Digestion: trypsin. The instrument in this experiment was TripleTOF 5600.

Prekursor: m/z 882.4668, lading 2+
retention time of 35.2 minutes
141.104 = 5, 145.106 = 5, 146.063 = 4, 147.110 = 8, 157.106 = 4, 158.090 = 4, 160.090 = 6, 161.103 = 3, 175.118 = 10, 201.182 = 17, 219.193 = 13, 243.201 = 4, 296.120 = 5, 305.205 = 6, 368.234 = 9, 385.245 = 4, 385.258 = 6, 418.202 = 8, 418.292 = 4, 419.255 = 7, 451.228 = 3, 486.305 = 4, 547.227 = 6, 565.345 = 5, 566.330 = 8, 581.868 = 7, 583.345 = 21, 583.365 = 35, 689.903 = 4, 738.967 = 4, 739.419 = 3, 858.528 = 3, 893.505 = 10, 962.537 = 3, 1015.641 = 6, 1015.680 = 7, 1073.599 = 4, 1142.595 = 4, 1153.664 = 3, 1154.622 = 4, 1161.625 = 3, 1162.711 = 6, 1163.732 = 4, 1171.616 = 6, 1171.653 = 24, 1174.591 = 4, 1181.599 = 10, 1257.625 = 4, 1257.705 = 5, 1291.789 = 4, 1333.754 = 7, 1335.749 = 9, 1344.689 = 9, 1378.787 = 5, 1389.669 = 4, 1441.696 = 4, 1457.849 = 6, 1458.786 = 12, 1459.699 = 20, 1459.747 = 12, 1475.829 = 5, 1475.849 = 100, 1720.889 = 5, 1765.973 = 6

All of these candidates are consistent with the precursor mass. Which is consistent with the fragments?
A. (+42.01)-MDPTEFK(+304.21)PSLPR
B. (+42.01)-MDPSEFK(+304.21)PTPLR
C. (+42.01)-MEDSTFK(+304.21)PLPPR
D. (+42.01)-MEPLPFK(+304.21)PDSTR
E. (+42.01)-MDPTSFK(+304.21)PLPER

B; (+42.01)-MDPSEFK(+304.21)PTPLR. Matches (b and y ions) = 5 for A, 12 for B, 1 for C, 1 for D and 4 for E.

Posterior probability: 99%
Peak assignments: 146.063 (a1); 158.090 (y1-NH3); 175.118 (y1); 368.234 (y3-NH3); 385.258 (y3); 486.305 (y4); 565.345 (y5-H2O); 566.330 (y5-NH3); 581.868 (y7(2+)); 583.365 (y5); 689.903 (y9(2+)); 893.505 (internal PSEFK(+304.21)); 1015.641 (y6); 1162.711 (y7); 1181.599 (b7); 1291.789 (y8); 1378.787 (y9); 1457.849 (y10-H2O); 1459.699 (b10-NH3); 1475.849 (y10)